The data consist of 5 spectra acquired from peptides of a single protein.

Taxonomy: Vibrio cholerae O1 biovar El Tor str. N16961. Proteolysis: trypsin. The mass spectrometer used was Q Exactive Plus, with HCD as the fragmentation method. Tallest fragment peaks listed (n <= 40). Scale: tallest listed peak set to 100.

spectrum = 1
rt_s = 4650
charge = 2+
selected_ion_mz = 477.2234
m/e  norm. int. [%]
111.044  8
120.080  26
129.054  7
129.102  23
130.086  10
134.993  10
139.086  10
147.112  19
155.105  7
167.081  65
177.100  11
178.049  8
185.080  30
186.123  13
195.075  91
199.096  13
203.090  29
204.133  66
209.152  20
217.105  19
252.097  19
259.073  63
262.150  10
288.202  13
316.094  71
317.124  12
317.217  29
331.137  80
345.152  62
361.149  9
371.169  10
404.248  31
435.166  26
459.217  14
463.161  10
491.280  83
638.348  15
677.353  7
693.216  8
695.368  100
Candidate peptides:
1. [Gln->pyro-Glu]-QM[Oxidation]GFSSLGK 0.99
Assignments:
m/z 695.368: y7
m/z 195.075: b2-CH4SO
m/z 491.280: y5
m/z 316.094: b3
m/z 204.133: y2
m/z 259.073: b2
m/z 404.248: y4
m/z 317.217: y3
m/z 435.166: a4
m/z 120.080: immonium F
m/z 129.102: y1-H2O
m/z 147.112: y1
m/z 252.097: b3-CH4SO
m/z 638.348: y6
m/z 186.123: y2-H2O
m/z 463.161: b4
m/z 130.086: y1-NH3
m/z 677.353: y7-H2O

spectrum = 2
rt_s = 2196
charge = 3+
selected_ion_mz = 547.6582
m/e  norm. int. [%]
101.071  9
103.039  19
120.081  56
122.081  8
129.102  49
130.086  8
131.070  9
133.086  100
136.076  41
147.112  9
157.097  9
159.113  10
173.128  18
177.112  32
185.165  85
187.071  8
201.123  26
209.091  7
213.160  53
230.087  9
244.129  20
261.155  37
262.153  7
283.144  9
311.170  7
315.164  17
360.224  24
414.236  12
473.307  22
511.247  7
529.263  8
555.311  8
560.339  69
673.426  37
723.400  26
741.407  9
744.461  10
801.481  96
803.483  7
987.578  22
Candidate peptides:
1. VIVGEGVSVGALSLVNK 0.99
Assignments:
m/z 801.481: y8
m/z 185.165: a2
m/z 560.339: y5
m/z 213.160: b2
m/z 129.102: y1-H2O
m/z 261.155: y2
m/z 673.426: y6
m/z 201.123: int LS
m/z 723.400: b8-H2O
m/z 360.224: y3
m/z 473.307: y4
m/z 987.578: y10
m/z 244.129: y2-NH3
m/z 173.128: int LS-CO
m/z 315.164: int SVGA
m/z 414.236: int SLVN
m/z 744.461: y7
m/z 147.112: y1
m/z 157.097: int VG
m/z 741.407: b8
m/z 187.071: int GE
m/z 555.311: b6
m/z 130.086: y1-NH3

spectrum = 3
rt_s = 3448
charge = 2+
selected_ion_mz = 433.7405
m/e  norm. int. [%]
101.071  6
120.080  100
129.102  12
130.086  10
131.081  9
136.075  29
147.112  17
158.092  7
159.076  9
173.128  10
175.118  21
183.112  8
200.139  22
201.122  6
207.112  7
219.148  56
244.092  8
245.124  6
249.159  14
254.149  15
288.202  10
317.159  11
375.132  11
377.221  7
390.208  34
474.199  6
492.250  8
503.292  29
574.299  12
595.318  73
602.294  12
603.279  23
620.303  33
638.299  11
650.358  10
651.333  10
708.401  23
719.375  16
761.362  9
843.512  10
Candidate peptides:
1. ASLYGISR 0.99
Assignments:
m/z 595.318: y5
m/z 136.075: immonium Y
m/z 708.401: y6
m/z 175.118: y1
m/z 254.149: b3-H2O
m/z 159.076: b2
m/z 131.081: a2
m/z 158.092: y1-NH3
m/z 245.124: y2-NH3

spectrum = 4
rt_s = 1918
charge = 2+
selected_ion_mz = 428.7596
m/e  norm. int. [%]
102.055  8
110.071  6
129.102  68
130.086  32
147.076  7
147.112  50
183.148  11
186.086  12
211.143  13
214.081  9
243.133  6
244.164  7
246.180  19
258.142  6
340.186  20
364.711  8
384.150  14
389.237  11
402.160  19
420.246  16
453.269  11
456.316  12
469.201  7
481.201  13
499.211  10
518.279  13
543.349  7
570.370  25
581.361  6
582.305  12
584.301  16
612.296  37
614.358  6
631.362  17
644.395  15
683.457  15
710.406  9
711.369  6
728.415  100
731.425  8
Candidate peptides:
1. KPLELEK 0.99
Assignments:
m/z 728.415: y6
m/z 129.102: y1-H2O
m/z 147.112: y1
m/z 130.086: y1-NH3
m/z 340.186: int PLE
m/z 631.362: y5
m/z 420.246: parent-NH3++
m/z 518.279: y4
m/z 389.237: y3
m/z 453.269: int PLEL
m/z 710.406: b6
m/z 364.711: y6++
m/z 102.055: immonium E
m/z 258.142: y2-H2O
m/z 581.361: b5

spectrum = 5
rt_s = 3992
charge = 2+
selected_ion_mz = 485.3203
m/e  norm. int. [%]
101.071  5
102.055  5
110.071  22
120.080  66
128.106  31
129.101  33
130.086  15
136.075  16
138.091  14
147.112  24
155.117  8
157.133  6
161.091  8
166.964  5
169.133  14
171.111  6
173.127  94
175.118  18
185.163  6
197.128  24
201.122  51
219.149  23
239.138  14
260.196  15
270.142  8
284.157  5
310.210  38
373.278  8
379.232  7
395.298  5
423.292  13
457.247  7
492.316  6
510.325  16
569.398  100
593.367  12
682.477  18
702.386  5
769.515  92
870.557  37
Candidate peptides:
1. VTSLPVLIK 0.99
Assignments:
m/z 569.398: y5
m/z 173.127: a2
m/z 769.515: y7
m/z 201.122: b2
m/z 310.210: int LPV
m/z 870.557: y8
m/z 129.101: y1-H2O
m/z 147.112: y1
m/z 197.128: int PV
m/z 682.477: y6
m/z 260.196: y2
m/z 130.086: y1-NH3
m/z 169.133: int PV-CO
m/z 423.292: int LPVL
m/z 270.142: b3-H2O
m/z 373.278: y3

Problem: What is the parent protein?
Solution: Acetyltransferase RfbO, CysE/LacA/LpxA/NodL family (VC_0252, H9L4Q4).

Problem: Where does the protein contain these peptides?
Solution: QMGFSSLGK (14-22), ASLYGISR (30-37), VTSLPVLIK (117-125), VIVGEGVSVGALSLVNK (140-156), KPLELEK (178-184).

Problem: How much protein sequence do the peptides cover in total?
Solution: Coverage = 50/188 residues = 27%.